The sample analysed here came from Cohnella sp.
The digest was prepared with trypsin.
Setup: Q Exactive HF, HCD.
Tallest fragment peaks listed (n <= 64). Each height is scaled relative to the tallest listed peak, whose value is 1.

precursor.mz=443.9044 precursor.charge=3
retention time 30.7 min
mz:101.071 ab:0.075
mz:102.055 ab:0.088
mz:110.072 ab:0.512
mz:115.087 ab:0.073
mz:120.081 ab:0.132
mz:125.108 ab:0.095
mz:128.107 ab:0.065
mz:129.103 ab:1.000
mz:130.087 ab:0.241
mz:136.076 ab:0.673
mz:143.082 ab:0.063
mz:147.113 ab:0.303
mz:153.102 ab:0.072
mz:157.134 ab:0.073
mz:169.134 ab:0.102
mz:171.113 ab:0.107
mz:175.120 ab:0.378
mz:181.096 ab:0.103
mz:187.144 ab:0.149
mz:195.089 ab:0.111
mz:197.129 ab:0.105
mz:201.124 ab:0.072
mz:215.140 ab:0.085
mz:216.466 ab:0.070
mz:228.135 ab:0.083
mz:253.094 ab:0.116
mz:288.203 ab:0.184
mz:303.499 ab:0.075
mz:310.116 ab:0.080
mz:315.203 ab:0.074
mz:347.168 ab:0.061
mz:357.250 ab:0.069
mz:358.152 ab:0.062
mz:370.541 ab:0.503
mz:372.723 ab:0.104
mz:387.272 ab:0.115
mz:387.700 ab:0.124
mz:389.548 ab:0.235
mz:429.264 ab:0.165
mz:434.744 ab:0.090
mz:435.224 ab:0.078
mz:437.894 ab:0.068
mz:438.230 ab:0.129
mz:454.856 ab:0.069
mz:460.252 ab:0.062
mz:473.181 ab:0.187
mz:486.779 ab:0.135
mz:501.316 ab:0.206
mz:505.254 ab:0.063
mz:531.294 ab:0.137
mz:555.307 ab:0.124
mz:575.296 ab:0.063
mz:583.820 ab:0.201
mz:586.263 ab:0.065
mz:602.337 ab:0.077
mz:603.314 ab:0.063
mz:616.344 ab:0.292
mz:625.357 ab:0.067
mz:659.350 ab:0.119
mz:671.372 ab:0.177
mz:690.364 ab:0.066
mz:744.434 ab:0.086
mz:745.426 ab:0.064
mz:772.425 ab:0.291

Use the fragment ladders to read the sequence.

The precursor has m/z 443.9044 and charge 3+, which gives a neutral mass of 1328.691 Da.

Reading from the C-terminal end, the y series starts at water plus a proton (19.018):
y1 175.120: +156.102 = R
y2 288.203: +113.083 = L/I
y3 387.272: +99.069 = V
y4 501.316: +114.044 = N
y5 616.344: +115.028 = D
y6 744.434: +128.090 = K
Spacing between the final y ion and MH+: 585.26 = a stretch that the mass alone does not identify

b ladder, read from the N-terminal end, beginning with a proton (1.007):
b? 358.152: +357.145 = a stretch that the mass alone does not identify
b? 473.181: +115.029 = D
b? 586.263: +113.082 = L/I

Putting the steps together: <gap 357.145>DLKDNVLR. This is not a full sequence. Any L could be I.

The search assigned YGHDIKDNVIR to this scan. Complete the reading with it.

The gap of 357.145 is YGH, calculated 357.144.
The whole peptide comes to 1328.684 Da, against 1328.691 measured.

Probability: 0.99
What each peak is: y1 +R at 175.120, y2 +I at 288.203, y3 +V at 387.272, y4 +N at 501.316, y5 +D at 616.344, y6 +K at 744.434, y6^2 at 372.723, y7^2 +I at 429.264, y8^2 +D at 486.779, y9^2 +H at 555.307, y9^3 at 370.541, y10^2 +G at 583.820, y10^3 at 389.548, b3 +YGH at 358.152, b4 +D at 473.181, b5 +I at 586.263, precursor-NH3^3 at 438.230, int GHD at 310.116, H immonium at 110.072, Y immonium at 136.076